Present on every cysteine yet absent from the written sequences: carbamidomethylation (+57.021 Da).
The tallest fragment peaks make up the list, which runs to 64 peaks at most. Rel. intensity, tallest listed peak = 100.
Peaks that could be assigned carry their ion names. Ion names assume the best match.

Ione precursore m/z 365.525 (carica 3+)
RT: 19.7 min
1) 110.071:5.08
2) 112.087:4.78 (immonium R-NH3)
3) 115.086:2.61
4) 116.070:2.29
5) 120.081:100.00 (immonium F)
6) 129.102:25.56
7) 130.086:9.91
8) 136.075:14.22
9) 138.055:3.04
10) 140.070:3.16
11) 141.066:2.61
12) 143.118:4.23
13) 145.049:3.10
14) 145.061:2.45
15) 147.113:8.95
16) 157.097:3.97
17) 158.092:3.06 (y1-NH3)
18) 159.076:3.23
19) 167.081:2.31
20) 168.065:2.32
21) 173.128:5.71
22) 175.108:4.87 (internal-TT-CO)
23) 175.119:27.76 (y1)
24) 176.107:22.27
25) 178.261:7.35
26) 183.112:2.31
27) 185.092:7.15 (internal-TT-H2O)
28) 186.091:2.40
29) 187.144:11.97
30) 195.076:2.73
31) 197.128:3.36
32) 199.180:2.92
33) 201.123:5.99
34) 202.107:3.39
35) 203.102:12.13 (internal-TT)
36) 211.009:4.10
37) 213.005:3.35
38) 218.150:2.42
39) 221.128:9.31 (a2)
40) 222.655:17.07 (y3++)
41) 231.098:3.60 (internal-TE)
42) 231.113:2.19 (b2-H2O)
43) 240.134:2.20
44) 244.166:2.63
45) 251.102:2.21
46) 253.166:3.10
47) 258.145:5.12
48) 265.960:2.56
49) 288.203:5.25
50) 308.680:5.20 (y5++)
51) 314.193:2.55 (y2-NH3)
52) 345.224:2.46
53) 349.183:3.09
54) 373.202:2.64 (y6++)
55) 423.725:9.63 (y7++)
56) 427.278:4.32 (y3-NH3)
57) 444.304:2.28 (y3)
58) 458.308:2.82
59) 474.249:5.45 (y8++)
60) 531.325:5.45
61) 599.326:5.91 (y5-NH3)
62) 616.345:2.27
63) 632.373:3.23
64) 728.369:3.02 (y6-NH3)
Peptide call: FTTEGDLRR, 99%
Chemical formula: C46H75N15O16 | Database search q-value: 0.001 | Neutral mass: 1093.553 Da

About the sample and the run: enzyme=trypsin. MS2 spectra: HCD, acquired on Orbitrap Fusion Lumos.